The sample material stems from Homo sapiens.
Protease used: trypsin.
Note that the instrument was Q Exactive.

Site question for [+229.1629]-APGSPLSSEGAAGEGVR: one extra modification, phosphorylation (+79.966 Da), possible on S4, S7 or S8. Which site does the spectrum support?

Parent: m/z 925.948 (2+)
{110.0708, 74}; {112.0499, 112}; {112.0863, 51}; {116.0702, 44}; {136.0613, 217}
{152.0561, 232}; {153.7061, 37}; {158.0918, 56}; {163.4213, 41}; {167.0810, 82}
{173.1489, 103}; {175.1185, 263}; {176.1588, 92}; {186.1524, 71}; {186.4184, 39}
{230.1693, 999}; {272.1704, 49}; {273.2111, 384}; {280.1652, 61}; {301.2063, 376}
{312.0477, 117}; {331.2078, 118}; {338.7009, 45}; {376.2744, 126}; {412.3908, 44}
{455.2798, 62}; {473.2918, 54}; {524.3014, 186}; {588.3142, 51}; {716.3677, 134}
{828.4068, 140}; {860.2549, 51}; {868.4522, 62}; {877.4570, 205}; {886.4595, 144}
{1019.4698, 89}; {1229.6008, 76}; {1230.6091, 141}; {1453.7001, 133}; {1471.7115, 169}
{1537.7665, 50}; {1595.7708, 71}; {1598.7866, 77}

What is seen for y11 at 1019.4698 and y13 at 1229.6008 fits S4 and does not fit S7. A modification at S4 accounts for y11 at 1019.4698 and y13 at 1229.6008, whereas one at S8 does not. It sits on S4: [+229.1629]-APGS[+79.9663]PLSSEGAAGEGVR.

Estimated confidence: 99%
Fragment assignments: 230.1693 cleaved tag; 273.2111 a1; 301.2063 b1; 175.1185 y1; 524.3014 b4-H3PO4; 716.3677 y8; 331.2078 y3; 1019.4698 y11; 1229.6008 y13; 455.2798 b3; 158.0918 y1-NH3; 112.0863 Imm-R-NH3; 588.3142 y6